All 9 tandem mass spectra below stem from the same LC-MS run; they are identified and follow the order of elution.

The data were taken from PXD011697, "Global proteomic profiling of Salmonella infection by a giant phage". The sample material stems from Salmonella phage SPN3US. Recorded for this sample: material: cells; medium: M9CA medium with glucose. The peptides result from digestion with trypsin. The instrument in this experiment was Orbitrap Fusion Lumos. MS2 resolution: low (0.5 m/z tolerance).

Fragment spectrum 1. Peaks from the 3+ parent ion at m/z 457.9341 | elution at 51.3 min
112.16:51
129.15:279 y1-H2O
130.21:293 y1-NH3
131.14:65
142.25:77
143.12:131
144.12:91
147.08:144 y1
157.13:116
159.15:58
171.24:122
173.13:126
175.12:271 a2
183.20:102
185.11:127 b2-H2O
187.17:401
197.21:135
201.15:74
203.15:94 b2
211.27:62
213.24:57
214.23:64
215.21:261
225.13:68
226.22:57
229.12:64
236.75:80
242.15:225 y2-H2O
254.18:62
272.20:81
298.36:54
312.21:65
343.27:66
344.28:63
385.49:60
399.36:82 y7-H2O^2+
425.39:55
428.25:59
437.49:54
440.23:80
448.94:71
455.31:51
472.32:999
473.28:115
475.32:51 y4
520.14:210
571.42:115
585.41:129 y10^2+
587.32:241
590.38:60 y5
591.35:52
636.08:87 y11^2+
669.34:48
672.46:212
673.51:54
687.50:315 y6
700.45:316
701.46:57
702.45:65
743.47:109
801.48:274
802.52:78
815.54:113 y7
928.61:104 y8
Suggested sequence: TTLQIKPDNTIK
P(correct): 0.99
Modified residues: none
Cleavages seen: 8 of 11
Order not fixed by the main ion series: L3-Q4, N9-I11

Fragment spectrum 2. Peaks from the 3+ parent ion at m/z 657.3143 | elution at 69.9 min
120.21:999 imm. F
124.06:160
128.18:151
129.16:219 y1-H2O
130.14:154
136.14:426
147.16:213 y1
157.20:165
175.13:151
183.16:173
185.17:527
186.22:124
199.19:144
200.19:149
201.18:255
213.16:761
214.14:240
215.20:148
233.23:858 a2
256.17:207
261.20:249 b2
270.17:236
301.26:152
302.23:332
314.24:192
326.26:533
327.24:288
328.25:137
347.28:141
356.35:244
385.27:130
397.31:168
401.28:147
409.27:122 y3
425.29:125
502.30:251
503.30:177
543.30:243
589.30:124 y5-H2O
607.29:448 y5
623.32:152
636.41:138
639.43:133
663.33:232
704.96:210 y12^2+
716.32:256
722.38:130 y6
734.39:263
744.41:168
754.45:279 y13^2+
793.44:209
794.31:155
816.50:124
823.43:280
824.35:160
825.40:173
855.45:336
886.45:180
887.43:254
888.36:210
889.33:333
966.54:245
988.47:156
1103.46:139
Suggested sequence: FLSDVVC[Carbamidomethyl]ADLKDPTM[Oxidation]DK
P(correct): 0.99
Modified residues: carbamidomethylation on C7 and oxidation on M15
Cleavages seen: 7 of 16
Protein match: Uncharacterized protein (SPN3US_0032, G5DEC5)
Order not fixed by the main ion series: F1-L2, S3-D4, V6-K11, P13-T14, M15-D16

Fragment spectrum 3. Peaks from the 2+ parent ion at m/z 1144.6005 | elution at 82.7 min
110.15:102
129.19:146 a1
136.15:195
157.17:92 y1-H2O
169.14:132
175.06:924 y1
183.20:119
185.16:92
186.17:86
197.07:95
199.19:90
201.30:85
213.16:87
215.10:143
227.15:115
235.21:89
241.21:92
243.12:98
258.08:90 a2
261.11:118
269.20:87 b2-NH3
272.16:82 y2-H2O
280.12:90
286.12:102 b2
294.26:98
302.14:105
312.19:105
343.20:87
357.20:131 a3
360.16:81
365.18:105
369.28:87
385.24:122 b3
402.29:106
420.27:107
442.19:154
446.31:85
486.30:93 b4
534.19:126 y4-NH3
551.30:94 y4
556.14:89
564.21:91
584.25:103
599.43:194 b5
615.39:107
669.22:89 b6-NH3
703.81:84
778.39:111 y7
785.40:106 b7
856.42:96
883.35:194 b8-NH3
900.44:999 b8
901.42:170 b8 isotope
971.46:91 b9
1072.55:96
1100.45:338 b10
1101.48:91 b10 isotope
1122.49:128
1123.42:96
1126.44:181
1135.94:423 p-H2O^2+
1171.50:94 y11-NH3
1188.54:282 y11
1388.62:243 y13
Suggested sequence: REVTLSVDAEPITVGVANFDR
P(correct): 0.99
Modified residues: none
Cleavages seen: 11 of 20
Protein match: Uncharacterized protein (SPN3US_0110, G5DEK3)
Order not fixed by the main ion series: R1-E2, S6-V7, P11-V14, G15-A17, N18-D20

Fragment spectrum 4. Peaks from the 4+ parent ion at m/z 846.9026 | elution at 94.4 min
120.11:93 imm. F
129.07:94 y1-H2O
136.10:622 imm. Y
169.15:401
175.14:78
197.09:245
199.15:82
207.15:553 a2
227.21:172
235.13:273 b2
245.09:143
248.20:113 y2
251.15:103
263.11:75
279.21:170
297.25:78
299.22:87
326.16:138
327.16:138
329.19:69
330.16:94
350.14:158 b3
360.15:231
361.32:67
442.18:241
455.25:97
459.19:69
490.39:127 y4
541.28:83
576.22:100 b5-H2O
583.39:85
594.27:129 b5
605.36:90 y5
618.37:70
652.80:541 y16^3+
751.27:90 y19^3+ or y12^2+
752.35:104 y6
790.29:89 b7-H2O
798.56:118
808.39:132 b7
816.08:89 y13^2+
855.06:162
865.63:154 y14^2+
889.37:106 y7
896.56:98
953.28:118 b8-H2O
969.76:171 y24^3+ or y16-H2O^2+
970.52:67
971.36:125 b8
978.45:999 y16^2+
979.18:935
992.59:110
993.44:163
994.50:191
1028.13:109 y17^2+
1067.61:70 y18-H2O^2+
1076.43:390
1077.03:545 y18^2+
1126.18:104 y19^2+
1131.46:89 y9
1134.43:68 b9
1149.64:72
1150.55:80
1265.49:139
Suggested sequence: SFDEDVDYYVPVPEVEKLENQHFDEITK
P(correct): 0.99
Modified residues: none
Cleavages seen: 17 of 27
Order not fixed by the main ion series: S1-F2, E4-D5, V6-D7, P13-E14, E16-E19, N20-Q21, E25-I26, T27-K28

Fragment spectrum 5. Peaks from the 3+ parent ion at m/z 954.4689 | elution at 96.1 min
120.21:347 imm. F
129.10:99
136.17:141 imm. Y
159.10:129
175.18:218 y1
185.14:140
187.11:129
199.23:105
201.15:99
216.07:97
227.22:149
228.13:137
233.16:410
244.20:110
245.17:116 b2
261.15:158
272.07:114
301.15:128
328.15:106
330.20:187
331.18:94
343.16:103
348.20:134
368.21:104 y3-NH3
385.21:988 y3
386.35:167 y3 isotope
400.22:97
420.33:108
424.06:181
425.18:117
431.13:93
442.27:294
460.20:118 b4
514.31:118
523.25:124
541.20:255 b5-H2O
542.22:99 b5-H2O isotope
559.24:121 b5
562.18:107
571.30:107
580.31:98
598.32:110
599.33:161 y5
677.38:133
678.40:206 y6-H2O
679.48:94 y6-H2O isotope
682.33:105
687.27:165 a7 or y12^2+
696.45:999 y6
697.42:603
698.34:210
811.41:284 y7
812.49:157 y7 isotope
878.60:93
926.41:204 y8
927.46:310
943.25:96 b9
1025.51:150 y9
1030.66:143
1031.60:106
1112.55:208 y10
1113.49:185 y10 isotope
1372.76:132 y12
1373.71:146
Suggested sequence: EDNTVGVDIVQDGFPYSVDDPTIPLR
P(correct): 0.98
Modified residues: none
Cleavages seen: 13 of 25
Protein match: Putative virion structural protein 25 (SPN3US_0258, G5DF01)
Order not fixed by the main ion series: E1-D2, N3-T4, G6-I9, V10-F14, P15-Y16, T22-I23, P24-L25

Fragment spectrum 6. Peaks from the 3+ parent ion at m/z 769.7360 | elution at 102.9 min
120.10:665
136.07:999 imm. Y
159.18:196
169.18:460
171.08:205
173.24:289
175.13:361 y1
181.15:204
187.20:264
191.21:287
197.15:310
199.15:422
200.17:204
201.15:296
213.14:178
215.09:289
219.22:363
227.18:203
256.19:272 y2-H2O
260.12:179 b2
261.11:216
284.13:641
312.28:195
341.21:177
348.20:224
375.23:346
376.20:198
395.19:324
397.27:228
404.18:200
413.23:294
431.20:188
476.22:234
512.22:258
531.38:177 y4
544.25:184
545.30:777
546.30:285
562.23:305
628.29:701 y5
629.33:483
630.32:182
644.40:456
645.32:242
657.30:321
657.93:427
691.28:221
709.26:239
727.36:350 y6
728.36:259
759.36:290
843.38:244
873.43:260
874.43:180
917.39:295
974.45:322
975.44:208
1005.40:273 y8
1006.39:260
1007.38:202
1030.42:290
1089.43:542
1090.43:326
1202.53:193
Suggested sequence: MQLVNLLMYPVYDVPEQVR
P(correct): 0.90
Modified residues: none
Cleavages seen: 6 of 18
Protein match: Uncharacterized protein (SPN3US_0031, G5DEC4)
Order not fixed by the main ion series: M1-Q2, L3-V11, Y12-D13, E16-V18

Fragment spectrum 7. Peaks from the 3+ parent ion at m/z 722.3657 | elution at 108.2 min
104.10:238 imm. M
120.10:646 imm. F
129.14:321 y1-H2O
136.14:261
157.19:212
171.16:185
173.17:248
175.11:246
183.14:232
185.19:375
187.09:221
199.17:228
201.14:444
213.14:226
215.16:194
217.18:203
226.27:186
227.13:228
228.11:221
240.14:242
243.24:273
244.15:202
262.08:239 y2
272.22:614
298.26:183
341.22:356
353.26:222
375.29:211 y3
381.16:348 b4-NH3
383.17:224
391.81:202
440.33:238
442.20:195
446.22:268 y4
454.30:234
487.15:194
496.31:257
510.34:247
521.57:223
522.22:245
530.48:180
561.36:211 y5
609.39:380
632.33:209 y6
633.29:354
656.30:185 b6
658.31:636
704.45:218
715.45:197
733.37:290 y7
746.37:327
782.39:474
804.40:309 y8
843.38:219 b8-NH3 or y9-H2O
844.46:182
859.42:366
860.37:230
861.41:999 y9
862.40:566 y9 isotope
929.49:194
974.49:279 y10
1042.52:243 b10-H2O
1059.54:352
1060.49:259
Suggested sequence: QGVLEEFGVTMIGATADAIDK
P(correct): 0.99
Modified residues: none
Cleavages seen: 10 of 20
Order not fixed by the main ion series: Q1-E6, F7-M11, D20-K21

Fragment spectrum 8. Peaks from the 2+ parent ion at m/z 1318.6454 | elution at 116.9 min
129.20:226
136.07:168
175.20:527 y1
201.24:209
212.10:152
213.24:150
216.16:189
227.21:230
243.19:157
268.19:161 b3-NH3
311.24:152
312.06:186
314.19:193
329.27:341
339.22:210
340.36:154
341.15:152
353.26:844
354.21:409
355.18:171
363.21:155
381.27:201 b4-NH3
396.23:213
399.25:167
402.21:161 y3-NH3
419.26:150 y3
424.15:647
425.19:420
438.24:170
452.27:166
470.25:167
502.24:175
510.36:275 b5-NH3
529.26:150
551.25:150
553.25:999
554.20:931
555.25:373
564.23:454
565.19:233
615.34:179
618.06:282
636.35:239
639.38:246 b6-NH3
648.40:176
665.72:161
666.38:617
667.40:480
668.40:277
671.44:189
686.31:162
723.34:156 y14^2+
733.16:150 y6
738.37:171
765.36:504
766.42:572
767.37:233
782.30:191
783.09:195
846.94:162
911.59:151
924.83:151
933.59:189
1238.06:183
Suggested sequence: QGVLEEFGVTMIGATADAIDKAEDR
P(correct): 0.90
Modified residues: none
Cleavages seen: 4 of 24
Order not fixed by the main ion series: Q1-M11, I12-I19, D20-A22, E23-D24

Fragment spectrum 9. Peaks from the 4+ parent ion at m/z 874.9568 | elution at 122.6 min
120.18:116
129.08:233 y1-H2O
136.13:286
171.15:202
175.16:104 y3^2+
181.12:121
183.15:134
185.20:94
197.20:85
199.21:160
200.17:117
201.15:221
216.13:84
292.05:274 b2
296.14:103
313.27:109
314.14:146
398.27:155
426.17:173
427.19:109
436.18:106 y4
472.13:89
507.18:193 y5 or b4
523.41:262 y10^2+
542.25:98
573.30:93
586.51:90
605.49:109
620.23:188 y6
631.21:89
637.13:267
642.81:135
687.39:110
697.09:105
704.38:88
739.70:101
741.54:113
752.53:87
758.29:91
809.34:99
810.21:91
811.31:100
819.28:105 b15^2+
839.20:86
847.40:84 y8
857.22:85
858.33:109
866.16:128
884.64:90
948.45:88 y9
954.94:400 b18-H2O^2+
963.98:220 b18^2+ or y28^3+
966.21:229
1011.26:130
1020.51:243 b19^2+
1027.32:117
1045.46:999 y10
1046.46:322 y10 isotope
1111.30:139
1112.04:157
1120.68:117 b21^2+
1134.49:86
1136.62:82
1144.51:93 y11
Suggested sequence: YQNTTAEVQSHAHGLMGTILSLVPTNIIASMAK
P(correct): 0.90
Modified residues: none
Cleavages seen: 11 of 32
Order not fixed by the main ion series: Y1-Q2, N3-L15, M16-I19, L20-S21, N26-I27, I28-A29, M31-K33